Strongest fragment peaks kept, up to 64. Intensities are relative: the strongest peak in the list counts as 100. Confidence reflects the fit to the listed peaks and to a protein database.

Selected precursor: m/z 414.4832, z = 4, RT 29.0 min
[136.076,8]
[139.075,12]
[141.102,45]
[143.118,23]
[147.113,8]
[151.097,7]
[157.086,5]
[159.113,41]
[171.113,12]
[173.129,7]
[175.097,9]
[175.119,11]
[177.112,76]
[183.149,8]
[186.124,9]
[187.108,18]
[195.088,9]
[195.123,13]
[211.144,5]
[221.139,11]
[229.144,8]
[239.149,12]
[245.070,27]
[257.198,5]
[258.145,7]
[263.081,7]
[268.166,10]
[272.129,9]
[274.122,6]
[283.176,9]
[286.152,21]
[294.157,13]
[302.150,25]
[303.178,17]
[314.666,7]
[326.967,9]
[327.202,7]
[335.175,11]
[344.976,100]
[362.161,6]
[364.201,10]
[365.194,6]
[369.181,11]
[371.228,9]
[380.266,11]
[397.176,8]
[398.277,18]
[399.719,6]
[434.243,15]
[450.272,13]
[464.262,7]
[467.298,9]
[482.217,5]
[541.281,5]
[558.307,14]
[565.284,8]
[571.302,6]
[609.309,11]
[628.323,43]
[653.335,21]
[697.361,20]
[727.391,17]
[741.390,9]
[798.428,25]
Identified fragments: y1 147.113 | b1 186.124 | a2 257.198 | int(SVA) 258.145 | b2-NH3 268.166 | y5++ 286.152 | int(VGH) 294.157 | y6++ 314.666 | int(VAVG) 327.202 | y3 335.175 | y7++ 364.201 | int(AVGH) 365.194 | int(LSVA) 371.228 | b3-H2O 380.266 | b3 398.277 | y8++ 399.719 | y4 434.243 | b4-NH3 541.281 | b4 558.307 | y5 571.302 | y6 628.323 | y7 727.391 | b6-NH3 741.390 | y8 798.428
Suggested sequence: [Carbamidomethyl]-KVLC[Carbamidomethyl]LSVAVGHVGMK (0.80); or K[Carbamidomethyl]VLC[Carbamidomethyl]LSVAVGHVGMK (0.10)
Positional isomers that this scan does not fully resolve.

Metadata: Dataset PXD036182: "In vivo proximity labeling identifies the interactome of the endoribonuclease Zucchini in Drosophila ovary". The sample was taken from Drosophila melanogaster. Conditions of this sample: material: ovary; genotype: transgenic Zucchini-TurboID; treatment: bait: Zucchini-TurboID; extract: streptavidin-enriched biotinylated peptides. The protein sample was treated with trypsin for digestion. Instrument and fragmentation method: Orbitrap Eclipse, HCD.